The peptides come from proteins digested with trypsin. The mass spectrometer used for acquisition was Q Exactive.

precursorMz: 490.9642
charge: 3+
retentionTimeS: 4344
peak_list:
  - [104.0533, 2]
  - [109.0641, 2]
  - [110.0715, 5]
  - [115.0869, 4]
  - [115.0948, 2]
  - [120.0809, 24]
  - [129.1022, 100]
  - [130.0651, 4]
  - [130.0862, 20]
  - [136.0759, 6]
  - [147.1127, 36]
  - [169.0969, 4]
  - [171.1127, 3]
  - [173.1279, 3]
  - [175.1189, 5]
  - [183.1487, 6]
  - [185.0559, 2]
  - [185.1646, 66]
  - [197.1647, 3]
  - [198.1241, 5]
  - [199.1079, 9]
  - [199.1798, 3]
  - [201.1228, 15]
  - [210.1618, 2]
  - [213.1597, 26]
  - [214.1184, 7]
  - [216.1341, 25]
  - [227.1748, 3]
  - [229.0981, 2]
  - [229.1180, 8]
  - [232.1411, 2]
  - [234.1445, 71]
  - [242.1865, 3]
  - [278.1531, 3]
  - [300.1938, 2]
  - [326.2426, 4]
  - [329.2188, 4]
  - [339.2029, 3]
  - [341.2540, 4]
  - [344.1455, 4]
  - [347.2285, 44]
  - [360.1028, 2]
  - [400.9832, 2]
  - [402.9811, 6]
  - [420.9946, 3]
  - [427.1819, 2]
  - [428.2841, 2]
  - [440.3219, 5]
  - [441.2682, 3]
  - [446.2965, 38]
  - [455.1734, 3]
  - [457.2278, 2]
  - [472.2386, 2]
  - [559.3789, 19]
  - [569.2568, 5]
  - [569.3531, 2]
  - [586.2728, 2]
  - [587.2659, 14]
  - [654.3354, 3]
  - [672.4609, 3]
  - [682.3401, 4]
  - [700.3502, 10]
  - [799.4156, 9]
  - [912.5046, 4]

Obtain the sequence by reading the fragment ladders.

The precursor sits at m/z 490.9642 with charge 3+, so the neutral mass is 1469.871 Da.

Take water plus a proton (19.018) as the start and read the y series from the C-terminus:
y1 147.1127: +128.0949 = K
y2 234.1445: +87.0318 = S
y3 347.2285: +113.0840 = L/I
y4 446.2965: +99.0680 = V
y5 559.3789: +113.0824 = L/I
y6 672.4609: +113.0820 = L/I
From the last y ion to the intact peptide (MH+): 798.42 = an open gap

b series, read from the N-terminus, beginning at a proton (1.007):
b2 213.1597: +212.1524 = a gap (could be L/I + V, in either order)
b3 341.2540: +128.0943 = K
b4 440.3219: +99.0679 = V
b? 799.4156: +359.0937 = an open gap
b? 912.5046: +113.0890 = L/I

These singly charged ions give only part of the sequence: [212.1524]KV[359.0937]LLVLSK. Each L may be isoleucine.

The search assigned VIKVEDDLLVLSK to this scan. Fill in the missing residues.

The gap of 212.1524 is VI, calculated 212.152.
The gap of 359.0937 is EDD, calculated 359.096.
Calculated mass 1469.870 Da; observed 1469.871 Da.

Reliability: 99%
Assigned peaks:
y2-NH3++	109.06
y1-H2O	129.10
y1-NH3	130.09
y1	147.11
internal LS-CO	173.13
a2	185.16
internal LL-CO	199.18
internal LS	201.12
b2	213.16
y2-H2O	216.13
internal LL	227.17
internal VE	229.12
y2	234.14
internal IK	242.19
internal VLS	300.19
internal LLV	326.24
y3-H2O	329.22
b3	341.25
internal VED	344.15
y3	347.23
internal EDD	360.10
y4-H2O	428.28
b4	440.32
internal DLLV	441.27
y4	446.30
internal DDLL	457.23
internal KVED	472.24
y5	559.38
y6	672.46
b7	799.42
b8	912.50